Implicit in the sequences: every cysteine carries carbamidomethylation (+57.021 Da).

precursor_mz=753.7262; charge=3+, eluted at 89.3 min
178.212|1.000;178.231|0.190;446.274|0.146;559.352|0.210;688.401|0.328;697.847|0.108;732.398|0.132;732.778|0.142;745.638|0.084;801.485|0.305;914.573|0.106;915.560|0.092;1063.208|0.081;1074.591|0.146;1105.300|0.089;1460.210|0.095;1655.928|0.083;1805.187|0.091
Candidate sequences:
1. EAIK(gg)GVGTDEACLIEILASR, 0.90
Calculated monoisotopic mass: 2258.1576 Da
Error: -0.4 ppm
Intensity explained: 36%
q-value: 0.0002
Protein: Annexin A11 (ANXA11, P50995)
Residues: 283-302
Protein's organism: Homo sapiens
Residues whose order the peaks leave open: E1-A11, L17-R20
What each peak is: {"y4": 446.274, "y5": 559.352, "y6": 688.401, "y7": 801.485, "y8": 914.573, "y9": 1074.591}

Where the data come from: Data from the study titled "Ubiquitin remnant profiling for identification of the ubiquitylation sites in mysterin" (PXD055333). Sampled organism(s): Homo sapiens. The sample: strain: HEK293T; material: cells; genotype: mysterin ATPase mutant (K2426A/K2775A) overexpression; extract: K-ε-GG ubiquitin remnant peptide enrichment. The protein sample was treated with trypsin for digestion. Spectra from Orbitrap Fusion Lumos, fragmentation method HCD.